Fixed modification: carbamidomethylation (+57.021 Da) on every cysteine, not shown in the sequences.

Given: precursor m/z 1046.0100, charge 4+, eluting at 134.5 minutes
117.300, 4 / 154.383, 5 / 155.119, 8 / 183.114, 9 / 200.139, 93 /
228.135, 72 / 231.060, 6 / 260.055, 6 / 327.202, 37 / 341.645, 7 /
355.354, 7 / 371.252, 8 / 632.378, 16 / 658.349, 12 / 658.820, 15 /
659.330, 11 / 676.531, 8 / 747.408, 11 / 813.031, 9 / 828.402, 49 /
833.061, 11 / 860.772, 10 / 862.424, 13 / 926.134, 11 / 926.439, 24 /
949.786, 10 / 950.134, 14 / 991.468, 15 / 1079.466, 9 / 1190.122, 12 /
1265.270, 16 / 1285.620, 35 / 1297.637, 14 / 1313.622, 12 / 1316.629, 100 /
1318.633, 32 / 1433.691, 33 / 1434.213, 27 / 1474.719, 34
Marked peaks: 1316.629 -> y11; 200.139 -> a2; 228.135 -> b2; 327.202 -> b3; 1285.620 -> y34+++; 1474.719 -> y13; 1318.633 -> y35+++; 632.378 -> y5; 658.820 -> y11++; 991.468 -> y8; 862.424 -> y7; 747.408 -> y6; 231.060 -> int. DD
Match: NLVGETNEETSM(ox)RNPDRPTHLSLVSAPEVEDDSLERK (confidence 60%)

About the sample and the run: This sample is of Homo sapiens origin. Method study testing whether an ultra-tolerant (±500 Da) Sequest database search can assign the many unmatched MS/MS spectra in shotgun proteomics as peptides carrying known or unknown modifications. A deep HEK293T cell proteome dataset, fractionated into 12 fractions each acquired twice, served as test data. Experimental condition: strain: HEK293T; material: cells; method: Q Exactive, data-dependent MS/MS. Digestion was done with trypsin. Precursors were fragmented using HCD.